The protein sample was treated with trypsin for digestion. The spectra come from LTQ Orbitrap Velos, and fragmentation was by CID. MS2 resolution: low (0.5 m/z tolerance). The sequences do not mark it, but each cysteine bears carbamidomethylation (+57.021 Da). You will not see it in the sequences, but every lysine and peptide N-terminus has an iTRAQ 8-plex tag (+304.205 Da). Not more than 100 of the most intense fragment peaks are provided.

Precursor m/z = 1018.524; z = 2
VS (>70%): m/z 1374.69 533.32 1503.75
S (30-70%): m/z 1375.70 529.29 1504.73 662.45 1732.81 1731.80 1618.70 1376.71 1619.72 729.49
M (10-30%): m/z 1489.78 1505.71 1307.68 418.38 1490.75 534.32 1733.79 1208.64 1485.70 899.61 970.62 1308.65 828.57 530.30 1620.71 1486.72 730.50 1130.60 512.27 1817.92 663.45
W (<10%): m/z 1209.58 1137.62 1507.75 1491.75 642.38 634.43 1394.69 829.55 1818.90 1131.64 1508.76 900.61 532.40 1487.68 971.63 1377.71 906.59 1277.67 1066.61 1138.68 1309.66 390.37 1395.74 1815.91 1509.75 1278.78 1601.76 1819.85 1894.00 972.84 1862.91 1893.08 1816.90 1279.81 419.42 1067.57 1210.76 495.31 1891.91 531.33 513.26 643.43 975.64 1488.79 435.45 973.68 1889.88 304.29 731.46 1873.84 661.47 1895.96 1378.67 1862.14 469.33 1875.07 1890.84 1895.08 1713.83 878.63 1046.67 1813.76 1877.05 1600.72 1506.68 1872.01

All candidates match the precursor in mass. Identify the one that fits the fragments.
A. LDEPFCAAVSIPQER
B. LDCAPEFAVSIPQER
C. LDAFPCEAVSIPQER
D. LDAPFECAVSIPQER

Answer: A (LDEPFCAAVSIPQER).

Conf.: 99%
Peaks accounted for: 304.29 = y2 | 390.37 = a1 | 418.38 = b1 | 419.42 = b1 isotope | 512.27 = y4-NH3 | 513.26 = y4-NH3 isotope | 529.29 = y4 | 530.30 = y4 isotope | 533.32 = b2 | 534.32 = b2 isotope | 634.43 = a3 | 642.38 = y5 | 643.43 = y5 isotope | 662.45 = b3 | 663.45 = b3 isotope | 729.49 = y6 | 730.50 = y6 isotope | 828.57 = y7 | 829.55 = y7 isotope | 878.63 = a5 | 899.61 = y8 | 900.61 = y8 isotope | 906.59 = b5 | 970.62 = y9 | 971.63 = y9 isotope | 1066.61 = b6 | 1067.57 = b6 isotope | 1130.60 = y10 | 1131.64 = y10 isotope | 1137.62 = b7 | 1138.68 = b7 isotope | 1208.64 = b8 | 1209.58 = b8 isotope | 1277.67 = y11 | 1278.78 = y11 isotope | 1307.68 = b9 | 1308.65 = b9 isotope | 1374.69 = y12 | 1375.70 = y12 isotope | 1394.69 = b10 | 1395.74 = b10 isotope | 1485.70 = y13-H2O | 1486.72 = y13-H2O isotope | 1489.78 = b11-H2O | 1490.75 = b11-H2O isotope | 1503.75 = y13 | 1504.73 = y13 isotope | 1507.75 = b11 | 1508.76 = b11 isotope | 1600.72 = y14-H2O | 1601.76 = y14-NH3 | 1618.70 = y14 | 1619.72 = y14 isotope | 1862.14 = b14